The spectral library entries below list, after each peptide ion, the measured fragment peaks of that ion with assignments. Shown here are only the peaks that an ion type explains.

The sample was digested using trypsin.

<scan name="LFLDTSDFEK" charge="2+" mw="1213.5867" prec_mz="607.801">
<mz_array>84.082 86.097 120.081 129.100 130.085 147.109 201.126 229.118 233.168 258.151 276.157 304.118 423.230 538.255 625.285 726.351 841.383 936.456 954.445 1101.485</mz_array>
<intensity_array>258 807 1000 233 154 128 231 204 601 179 231 205 233 179 153 179 153 109 205 51</intensity_array>
<assignment>"imm(K-NH3)" "imm(L/I)" "imm(F)" "y1-H2O" "y1-NH3" "y1" "int(LD-CO)" "int(LD)" "a2" "y2-H2O" "y2" "int(DTS)" "y3" "y4" "y5" "y6" "y7" "y8-H2O" "y8" "y9"</assignment>
</scan>
Probability correct: 0.99

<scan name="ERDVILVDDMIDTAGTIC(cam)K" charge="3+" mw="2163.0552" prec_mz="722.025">
<mz_array>185.166 199.181 201.123 213.160 215.103 227.176 229.118 231.060 289.132 307.143 328.186 330.131 362.100 401.178 420.228 443.212 500.245 521.274 578.296 585.333 613.329 649.333 650.329 698.420 726.414 750.382 825.478 847.402 865.408 940.512 978.488 1037.520 1055.537 1186.573 1339.582 1340.589</mz_array>
<intensity_array>62 126 109 61 67 72 69 73 39 614 35 157 68 36 178 76 100 103 449 77 459 283 124 130 667 291 207 170 894 146 243 61 1000 530 36 40</intensity_array>
<assignment>"int(VI-CO)" "int(IL-CO)" "int(ID-CO)" "int(VI)" "int(DV)" "int(IL)" "int(ID)" "int(DD)" "y2-H2O" "y2" "int(DVI)" "int(VDD)" "int(DDM)" "b3" "y3" "int(LVDD)" "b4" "y4" "y5" "a5" "b5" "y6" "b11++" "a6" "b6" "y7" "b7" "y8-H2O" "y8" "b8" "y9" "b9-H2O" "b9" "b10" "y12" "y12 iso1"</assignment>
</scan>
Probability correct: 0.99